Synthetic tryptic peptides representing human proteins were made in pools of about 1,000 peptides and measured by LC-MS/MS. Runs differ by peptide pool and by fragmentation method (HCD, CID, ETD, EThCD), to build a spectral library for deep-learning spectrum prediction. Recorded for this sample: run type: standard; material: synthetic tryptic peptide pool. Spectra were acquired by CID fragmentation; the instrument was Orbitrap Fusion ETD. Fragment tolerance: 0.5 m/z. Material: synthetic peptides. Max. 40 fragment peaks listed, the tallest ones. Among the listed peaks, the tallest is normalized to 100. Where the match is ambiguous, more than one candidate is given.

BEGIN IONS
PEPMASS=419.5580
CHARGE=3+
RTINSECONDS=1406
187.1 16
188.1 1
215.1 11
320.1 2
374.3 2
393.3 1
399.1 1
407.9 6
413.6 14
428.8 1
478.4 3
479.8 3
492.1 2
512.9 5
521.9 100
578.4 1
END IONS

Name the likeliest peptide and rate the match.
{"TLSVNHLTSER": "99%"}

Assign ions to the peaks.
478.4 is y8^2 | 521.9 is y9^2 | 215.1 is b2 | 512.9 is y9-H2O^2 | 187.1 is a2 | 413.6 is p-H2O^3

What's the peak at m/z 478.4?
Identity of m/z 478.4: y8^2 - the last 8 residues (VNHLTSER), charge 2+.

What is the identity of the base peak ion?
The peak at m/z 521.9 is y9^2: the last 9 residues (SVNHLTSER), charge 2+.

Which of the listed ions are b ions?
b2.